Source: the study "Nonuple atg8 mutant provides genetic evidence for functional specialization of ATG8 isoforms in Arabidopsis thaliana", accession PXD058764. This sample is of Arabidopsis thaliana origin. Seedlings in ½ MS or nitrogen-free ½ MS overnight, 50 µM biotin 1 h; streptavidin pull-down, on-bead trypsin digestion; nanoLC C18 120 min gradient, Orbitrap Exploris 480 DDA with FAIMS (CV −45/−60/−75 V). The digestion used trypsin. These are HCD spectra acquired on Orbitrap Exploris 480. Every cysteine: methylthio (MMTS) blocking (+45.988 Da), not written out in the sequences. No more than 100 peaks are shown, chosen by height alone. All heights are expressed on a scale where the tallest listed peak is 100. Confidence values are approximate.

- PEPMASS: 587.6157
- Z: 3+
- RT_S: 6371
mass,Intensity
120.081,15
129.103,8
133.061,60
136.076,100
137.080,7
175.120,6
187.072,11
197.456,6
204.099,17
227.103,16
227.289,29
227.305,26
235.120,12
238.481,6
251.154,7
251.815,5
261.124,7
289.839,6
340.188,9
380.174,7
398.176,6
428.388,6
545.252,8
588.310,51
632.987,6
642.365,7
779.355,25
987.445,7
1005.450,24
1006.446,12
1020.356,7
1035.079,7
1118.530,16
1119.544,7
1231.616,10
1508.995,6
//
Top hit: HPYFYAPELLYYAN, 99%
Modifications: none | Theoretical neutral mass: 1759.8246 Da | Intensity explained: 64% | From protein: Albumin (ALB, P02769) | Position in protein: 169-182 | Organism: Bos taurus | Measured neutral mass: 1759.825 Da | Order not shown by the fragments: H1-P2, Y3-F4, Y5-A6, P7-E8
Fragment ions: y1 (133.061) | y2 (204.099) | b2 (235.120) | b4 (545.252) | b6 (779.355) | b8 (1005.450) | b9 (1118.530) | b10 (1231.616) | y2-NH3 (187.072) | b3-H2O (380.174) | b8-H2O (987.445) | internal PE (227.103) | internal PY (261.124) | internal PEL (340.188) | imm(F) (120.081) | imm(Y) (136.076) | imm(Y) isotope (137.080) | b8 isotope (1006.446)